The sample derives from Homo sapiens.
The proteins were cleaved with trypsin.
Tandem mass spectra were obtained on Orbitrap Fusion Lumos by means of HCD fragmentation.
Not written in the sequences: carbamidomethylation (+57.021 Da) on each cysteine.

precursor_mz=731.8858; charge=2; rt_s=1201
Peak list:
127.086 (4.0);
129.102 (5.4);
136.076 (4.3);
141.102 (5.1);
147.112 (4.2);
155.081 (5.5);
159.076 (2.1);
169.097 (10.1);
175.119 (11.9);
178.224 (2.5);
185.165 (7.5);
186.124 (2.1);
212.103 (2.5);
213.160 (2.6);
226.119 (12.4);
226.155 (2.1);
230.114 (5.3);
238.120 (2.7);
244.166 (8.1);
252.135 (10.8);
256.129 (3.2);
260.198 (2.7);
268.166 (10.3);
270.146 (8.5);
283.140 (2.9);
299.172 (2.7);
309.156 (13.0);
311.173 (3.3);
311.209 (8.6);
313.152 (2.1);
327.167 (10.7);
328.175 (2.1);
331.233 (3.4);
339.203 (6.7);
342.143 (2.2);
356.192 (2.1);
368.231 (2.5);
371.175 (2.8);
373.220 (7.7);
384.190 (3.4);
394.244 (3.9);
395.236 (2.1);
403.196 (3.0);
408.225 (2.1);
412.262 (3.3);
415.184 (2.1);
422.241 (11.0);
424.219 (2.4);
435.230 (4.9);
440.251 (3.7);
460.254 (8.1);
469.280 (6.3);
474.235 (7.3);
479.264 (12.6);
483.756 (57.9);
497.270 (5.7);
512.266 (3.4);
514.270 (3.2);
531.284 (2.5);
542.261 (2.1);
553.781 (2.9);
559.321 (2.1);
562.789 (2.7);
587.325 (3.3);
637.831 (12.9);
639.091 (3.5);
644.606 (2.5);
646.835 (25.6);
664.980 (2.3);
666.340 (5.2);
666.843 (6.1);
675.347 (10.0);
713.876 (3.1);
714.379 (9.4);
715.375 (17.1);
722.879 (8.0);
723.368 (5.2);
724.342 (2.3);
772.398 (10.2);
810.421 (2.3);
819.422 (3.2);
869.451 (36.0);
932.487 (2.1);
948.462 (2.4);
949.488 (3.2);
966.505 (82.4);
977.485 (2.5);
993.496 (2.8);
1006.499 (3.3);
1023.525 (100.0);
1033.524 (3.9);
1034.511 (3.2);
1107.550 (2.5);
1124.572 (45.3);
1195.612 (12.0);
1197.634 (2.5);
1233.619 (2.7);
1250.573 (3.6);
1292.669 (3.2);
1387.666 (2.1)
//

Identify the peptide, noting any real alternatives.
LGPATGPPGPSASPTR, 0.99

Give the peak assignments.
  1023.525 y11
  966.505 y10
  483.756 y10++
  1124.572 y12
  869.451 y9
  646.835 y14++
  715.375 y7
  309.156 internal GPPG
  637.831 y14-H2O++
  479.264 b6-H2O
  226.119 internal GPA
  1195.612 y13
  175.119 y1
  422.241 b5-H2O
  252.135 internal GPP
  327.167 internal GPAT
  268.166 b3
  772.398 y8
  169.097 internal PA
  675.347 y15++
  311.209 a4
  270.146 internal PAT
  460.254 y4
  722.879 parent-H2O++
  373.220 y3
  339.203 b4
  469.280 a6
  666.843 y15-H2O++ M+1
  497.270 b6
  155.081 internal GP
  230.114 internal ATG
  666.340 y15-H2O++
  723.368 parent-NH3++
  141.102 internal PA-CO
  435.230 y9++
  127.086 internal GP-CO
  440.251 b5
  512.266 y11++
  1006.499 y11-NH3
  256.129 internal TGP
  1292.669 y14
  553.781 y12-H2O++
  238.120 internal TGP-H2O
  562.789 y12++
  212.103 internal ATG-H2O
  1107.550 y12-NH3
  424.219 internal PATGP
  932.487 b11
  356.192 y3-NH3
  159.076 internal TG
  313.152 internal GPSA

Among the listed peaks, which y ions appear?
y1, y3, y4, y7, y8, y9, y10, y11, y12, y13, y14 and y15.

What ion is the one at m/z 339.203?
Identity of m/z 339.203: b4 - the first 4 residues (LGPA), charge 1+.

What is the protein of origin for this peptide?
Palmitoyltransferase ZDHHC8 (ZDHHC8, Q9ULC8), residues 731 to 746.

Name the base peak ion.
For m/z 1023.525, the assignment is y11: the last 11 residues (GPPGPSASPTR), charge 1+.